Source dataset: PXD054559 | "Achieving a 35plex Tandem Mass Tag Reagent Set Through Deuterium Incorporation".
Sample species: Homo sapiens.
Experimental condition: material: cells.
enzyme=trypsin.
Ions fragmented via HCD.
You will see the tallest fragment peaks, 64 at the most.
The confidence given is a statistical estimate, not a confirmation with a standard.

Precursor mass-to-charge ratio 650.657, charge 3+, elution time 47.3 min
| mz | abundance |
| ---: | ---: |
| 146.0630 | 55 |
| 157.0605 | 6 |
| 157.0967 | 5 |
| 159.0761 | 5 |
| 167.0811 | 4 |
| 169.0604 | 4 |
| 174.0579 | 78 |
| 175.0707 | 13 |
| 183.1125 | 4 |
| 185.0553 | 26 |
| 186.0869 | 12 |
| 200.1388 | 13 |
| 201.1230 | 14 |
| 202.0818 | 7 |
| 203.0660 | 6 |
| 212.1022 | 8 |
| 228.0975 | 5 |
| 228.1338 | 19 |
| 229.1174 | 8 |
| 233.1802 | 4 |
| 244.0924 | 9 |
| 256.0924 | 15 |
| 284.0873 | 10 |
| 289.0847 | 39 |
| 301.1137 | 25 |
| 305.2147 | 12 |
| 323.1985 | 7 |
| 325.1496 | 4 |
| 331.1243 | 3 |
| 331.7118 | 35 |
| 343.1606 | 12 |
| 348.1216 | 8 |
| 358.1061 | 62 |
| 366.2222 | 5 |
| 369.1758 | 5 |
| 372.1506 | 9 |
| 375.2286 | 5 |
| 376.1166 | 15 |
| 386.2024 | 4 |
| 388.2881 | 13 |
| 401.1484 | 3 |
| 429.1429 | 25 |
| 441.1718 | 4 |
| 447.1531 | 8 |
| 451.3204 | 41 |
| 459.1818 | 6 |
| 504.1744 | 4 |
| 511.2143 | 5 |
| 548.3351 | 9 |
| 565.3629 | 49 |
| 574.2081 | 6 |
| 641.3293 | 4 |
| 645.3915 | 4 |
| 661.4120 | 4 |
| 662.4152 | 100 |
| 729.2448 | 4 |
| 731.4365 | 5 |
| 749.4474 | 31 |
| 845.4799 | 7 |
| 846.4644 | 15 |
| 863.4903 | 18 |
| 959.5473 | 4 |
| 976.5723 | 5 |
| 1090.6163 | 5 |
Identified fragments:
y3 662.4152
b1 174.0579
b3-H2O 358.1061
a1 146.0630
y2 565.3629
y1 451.3204
b2 289.0847
y3 2+ 331.7118
y4 749.4474
int(DS-H2O) 185.0553
b4-H2O 429.1429
int(GQD) 301.1137
int(IN) 228.1338
y5 863.4903
b3 376.1166
y5-NH3 846.4644
int(DI-CO) 201.1230
int(IN-CO) 200.1388
int(DS-CO) 175.0707
intact tag 305.2147
int(DIN) 343.1606
int(GQ) 186.0869
y2-NH3 548.3351
int(AGQD) 372.1506
int(QD) 244.0924
int(PN) 212.1022
a3 348.1216
b4 447.1531
int(DI) 229.1174
y5-H2O 845.4799
int(NS) 202.0818
y3-NH3 2+ 323.1985
int(DS) 203.0660
y4-H2O 731.4365
y6 976.5723
int(SA) 159.0761
y4-H2O 2+ 366.2222
y4 2+ 375.2286
y7 1090.6163
b7-H2O 729.2448
y3-NH3 645.3915
b5 504.1744
y6-NH3 959.5473
int(DSAG) 331.1243
Ranking:
1) [+42.0106]-MDSAGQDINLNSPNK[+304.2071], probability 0.99
Chemical formula: C74[13C]7H133N21[15N]2O30S | Matched intensity: 88% | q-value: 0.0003 | From protein: Tumor protein D54 (TPD52L2, O43399) | Species: Homo sapiens | Neutral mass: 1948.949 Da